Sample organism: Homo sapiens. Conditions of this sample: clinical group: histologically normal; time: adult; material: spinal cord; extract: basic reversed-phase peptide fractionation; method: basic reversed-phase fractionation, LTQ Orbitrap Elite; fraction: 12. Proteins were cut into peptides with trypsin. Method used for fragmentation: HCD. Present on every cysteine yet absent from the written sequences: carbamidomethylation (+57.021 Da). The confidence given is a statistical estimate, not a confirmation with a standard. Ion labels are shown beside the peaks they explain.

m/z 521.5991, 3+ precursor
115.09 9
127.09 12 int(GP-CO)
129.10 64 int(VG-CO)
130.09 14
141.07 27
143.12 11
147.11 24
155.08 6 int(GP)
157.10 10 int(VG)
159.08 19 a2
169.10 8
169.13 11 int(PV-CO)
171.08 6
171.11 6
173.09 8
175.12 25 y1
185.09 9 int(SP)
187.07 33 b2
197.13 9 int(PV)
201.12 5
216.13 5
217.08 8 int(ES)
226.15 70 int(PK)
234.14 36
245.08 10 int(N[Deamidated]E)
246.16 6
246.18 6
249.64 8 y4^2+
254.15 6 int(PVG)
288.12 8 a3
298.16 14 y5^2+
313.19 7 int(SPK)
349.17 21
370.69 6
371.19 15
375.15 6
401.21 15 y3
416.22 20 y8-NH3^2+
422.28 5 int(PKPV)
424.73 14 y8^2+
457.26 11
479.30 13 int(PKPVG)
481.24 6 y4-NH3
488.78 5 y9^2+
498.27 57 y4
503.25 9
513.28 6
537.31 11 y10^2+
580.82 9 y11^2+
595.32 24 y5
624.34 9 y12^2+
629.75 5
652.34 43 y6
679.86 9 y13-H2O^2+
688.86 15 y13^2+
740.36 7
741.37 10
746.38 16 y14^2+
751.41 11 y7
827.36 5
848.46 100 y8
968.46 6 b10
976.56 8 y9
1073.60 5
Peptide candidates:
1. AN[Deamidated]ESSPKPVGPPPER | secure
Modifications: deamidation on N2; Formula: C67H107N19O24; Monoisotopic mass: 1561.7736 Da; Precursor mass error: +1.2 ppm; Intensity explained: 72%; Cleavages seen: 13 of 14; Source protein: Allograft inflammatory factor 1-like (AIF1L, Q9BQI0); Position in protein: 130-144